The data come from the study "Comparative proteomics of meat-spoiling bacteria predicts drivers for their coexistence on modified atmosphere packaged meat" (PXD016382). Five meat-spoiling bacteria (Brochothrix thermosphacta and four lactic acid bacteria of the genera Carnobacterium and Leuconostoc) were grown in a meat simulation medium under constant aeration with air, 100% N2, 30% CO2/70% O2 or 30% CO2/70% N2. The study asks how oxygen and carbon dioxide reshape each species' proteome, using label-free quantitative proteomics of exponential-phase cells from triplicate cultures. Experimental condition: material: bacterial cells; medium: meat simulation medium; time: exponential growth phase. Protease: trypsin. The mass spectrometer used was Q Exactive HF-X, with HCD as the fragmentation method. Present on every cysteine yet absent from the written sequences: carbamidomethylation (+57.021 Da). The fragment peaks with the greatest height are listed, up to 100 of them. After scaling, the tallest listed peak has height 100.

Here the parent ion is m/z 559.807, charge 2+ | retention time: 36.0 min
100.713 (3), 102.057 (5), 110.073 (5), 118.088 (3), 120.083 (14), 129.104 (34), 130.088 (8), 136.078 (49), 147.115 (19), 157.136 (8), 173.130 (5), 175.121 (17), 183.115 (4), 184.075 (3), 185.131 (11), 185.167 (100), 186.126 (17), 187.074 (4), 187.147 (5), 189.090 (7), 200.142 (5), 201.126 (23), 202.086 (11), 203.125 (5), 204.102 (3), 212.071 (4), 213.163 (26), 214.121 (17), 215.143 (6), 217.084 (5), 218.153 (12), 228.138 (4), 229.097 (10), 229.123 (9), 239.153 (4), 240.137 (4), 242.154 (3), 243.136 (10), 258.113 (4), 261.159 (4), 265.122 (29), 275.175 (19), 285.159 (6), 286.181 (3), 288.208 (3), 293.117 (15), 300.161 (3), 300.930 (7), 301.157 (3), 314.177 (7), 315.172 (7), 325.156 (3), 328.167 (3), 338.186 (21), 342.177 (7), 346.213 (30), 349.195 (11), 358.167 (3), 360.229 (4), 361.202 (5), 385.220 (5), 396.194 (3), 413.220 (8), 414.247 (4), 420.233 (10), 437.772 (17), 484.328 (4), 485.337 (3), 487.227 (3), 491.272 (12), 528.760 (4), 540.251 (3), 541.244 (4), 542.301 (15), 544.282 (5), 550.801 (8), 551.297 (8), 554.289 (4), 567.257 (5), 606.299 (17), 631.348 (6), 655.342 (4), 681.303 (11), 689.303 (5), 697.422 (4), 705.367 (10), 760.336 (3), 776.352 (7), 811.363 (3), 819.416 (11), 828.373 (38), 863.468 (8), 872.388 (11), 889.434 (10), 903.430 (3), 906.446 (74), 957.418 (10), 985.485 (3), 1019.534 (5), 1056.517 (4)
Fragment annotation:
- y1 +K, 147.115
- y2 +A, 218.153
- y3 +M, 349.195
- y4 +A, 420.233
- y5 +A, 491.272
- y6 +D, 606.299
- y7 +V, 705.367
- y8 +N, 819.416
- y9 +S, 906.446
- y10 +I, 1019.534
- b2 +VI, 213.163
- y1-H2O, 129.104
- y1-NH3, 130.088
- y2-H2O, 200.142
- y2-NH3, 201.126
- a2, 185.167
- prec-H2O 2+, 550.801
- DAA internal, 258.113
- SNV internal, 301.157
- ISN internal, 315.172
Peptide: VISNVDAAMAK - very high, 99%
Mods: none
Formula: C47H83N13O16S
Intensity explained: 38%
Bond coverage: 10 of 10
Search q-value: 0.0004
Organism: Carnobacterium maltaromaticum
Measured neutral mass: 1117.599 Da
Probable second peptide in the scan: YEFNNDYR (2+), giving y1 175.121, b2 293.117, y2 338.186, y4 567.257, y5 681.303, y6 828.373, y7 957.418